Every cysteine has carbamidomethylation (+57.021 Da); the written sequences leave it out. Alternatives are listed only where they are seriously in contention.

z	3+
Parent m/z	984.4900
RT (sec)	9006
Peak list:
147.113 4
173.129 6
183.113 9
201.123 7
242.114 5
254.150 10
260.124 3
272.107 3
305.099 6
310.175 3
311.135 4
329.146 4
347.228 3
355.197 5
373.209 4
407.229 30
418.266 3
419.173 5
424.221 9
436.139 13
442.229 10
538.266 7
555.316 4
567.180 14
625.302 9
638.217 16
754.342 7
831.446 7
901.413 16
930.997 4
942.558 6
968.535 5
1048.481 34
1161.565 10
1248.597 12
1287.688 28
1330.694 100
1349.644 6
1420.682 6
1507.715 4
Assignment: (carb)-LTHGYMSDVKRISATSIFFESMPYK - confident
Calculated monoisotopic mass: 2950.4357 Da; Precursor error: +4.2 ppm; Matched intensity: 36%; Protein match: Serine hydroxymethyltransferase, mitochondrial (SHMT2, P34897); Protein's organism: Homo sapiens; Residues whose order the peaks leave open: L1-I12
Peak identities: y1 147.113 | internal SAT-H2O 242.114 | internal SAT 260.124 | y2 310.175 | internal ISAT 373.209 | y3 407.229 | y4 538.266 | y5 625.302 | y6 754.342 | y7 901.413 | y8 1048.481 | y9 1161.565 | y10 1248.597 | y11 1349.644 | y12 1420.682 | y13 1507.715

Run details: Sample from Homo sapiens. Method-development study that tests isoelectric focusing of peptides on immobilized pH gradient (IPG) strips as a first fractionation dimension for deep shotgun proteomics of HEK293 cells. Different strip types, strip cutting schemes (e.g. 6 versus 24 pieces), peptide loads (25 µg, 250 µg, 1 mg) and elution steps were compared, with unfractionated digests as reference. Experimental condition: run type: fraction series; strain: HEK293; material: cells; dose: 250 µg peptide; fraction: 05. Peptide fragmentation: HCD.